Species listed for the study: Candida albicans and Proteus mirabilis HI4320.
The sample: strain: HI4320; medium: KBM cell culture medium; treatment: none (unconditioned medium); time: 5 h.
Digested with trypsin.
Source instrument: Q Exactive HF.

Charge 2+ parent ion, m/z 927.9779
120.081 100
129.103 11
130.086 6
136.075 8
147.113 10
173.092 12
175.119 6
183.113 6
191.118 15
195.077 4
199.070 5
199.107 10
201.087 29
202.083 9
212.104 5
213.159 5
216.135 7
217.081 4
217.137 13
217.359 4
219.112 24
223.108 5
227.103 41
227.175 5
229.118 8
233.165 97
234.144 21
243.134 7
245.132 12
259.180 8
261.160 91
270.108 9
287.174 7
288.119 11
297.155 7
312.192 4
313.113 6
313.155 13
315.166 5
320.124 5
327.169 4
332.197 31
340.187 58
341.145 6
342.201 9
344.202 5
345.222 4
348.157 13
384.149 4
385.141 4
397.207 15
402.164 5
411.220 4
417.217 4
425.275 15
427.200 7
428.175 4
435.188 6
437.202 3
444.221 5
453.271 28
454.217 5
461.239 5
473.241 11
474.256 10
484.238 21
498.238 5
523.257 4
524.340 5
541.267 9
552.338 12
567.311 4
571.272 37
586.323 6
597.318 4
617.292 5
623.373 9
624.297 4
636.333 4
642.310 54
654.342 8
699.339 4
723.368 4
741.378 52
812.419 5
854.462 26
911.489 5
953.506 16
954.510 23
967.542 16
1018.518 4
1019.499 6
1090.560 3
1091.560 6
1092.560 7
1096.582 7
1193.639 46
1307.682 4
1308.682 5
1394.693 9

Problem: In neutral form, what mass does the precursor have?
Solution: The calculation (m/z − 1.00728) × 2 returns 1853.941 Da.

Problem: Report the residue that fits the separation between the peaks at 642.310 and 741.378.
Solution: Measured gap 99.068 versus residue mass 99.068: a match to valine (V).

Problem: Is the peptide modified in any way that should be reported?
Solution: No, nothing to report.

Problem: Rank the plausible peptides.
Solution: LFAESNPELIVASSYSK (99%)

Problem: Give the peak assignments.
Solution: y1 147.11; y2 234.14; y3 397.21; y4 484.24; y5 571.27; y6 642.31; y7 741.38; y8 854.46; y9 967.54; y10 1096.58; y11 1193.64; y11^2 597.32; y12 1307.68; y12^2 654.34; b2 261.16; b3 332.20; b4 461.24; y1-H2O 129.10; y1-NH3 130.09; y2-H2O 216.14; y6-H2O 624.30; y7-H2O 723.37; a2 233.17; internal AE-CO 173.09; internal FA-CO 191.12; internal ES-H2O 199.07; internal PE-CO 199.11; internal AE 201.09; internal SN 202.08; internal NP 212.10; internal IV 213.16; internal ES 217.08; internal FA 219.11; internal PE 227.10; internal LI 227.18; internal EL 243.13; internal AES-H2O 270.11; internal AES 288.12; internal PEL 340.19; internal NPE 341.15; internal FAE 348.16; internal AESN 402.16; internal ESNP 428.18; internal FAES 435.19; internal PELI 453.27; internal PELIV 552.34; internal PELIVA 623.37; imm(F) 120.08; imm(Y) 136.08; y12 isotope 1308.68